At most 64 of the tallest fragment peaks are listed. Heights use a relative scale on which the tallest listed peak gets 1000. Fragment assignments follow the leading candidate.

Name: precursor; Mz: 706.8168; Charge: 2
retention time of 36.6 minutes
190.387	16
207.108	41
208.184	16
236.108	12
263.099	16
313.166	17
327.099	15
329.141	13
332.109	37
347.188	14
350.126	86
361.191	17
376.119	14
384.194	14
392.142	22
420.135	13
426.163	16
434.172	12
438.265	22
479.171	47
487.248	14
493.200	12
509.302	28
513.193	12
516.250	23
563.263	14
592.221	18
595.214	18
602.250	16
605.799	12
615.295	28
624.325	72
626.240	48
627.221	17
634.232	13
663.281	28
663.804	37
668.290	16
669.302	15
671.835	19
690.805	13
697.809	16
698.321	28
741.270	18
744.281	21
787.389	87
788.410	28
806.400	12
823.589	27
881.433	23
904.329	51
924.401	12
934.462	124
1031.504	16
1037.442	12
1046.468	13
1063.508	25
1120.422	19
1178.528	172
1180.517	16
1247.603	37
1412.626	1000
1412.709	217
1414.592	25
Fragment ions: y3 +YKK at 438.27, y4 +A at 509.30, y5 +D at 624.33, y6 +Y at 787.39, y7 +F at 934.46, y8 +E at 1063.51, y9 +D at 1178.53, b3 +SFD at 350.13, b4 +E at 479.17, b5 +F at 626.24, b7 +YD at 904.33, y8-NH3 at 1046.47, b9-H2O at 1120.42, a2 at 207.11, precursor-H2O++ at 697.81, precursor at 1412.63, int. FDE at 392.14, int. FYD at 426.16, int. YDAY at 513.19
Candidate sequences:
  SFDEFYDAYKK | 99%
Mods: none
Molecular formula: C67H89N13O21
Explained intensity: 65%
Backbone bonds with an ion: 7 of 10
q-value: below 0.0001
Order taken from the database: S1-F2, Y9-K11

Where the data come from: Cleavage enzyme: trypsin.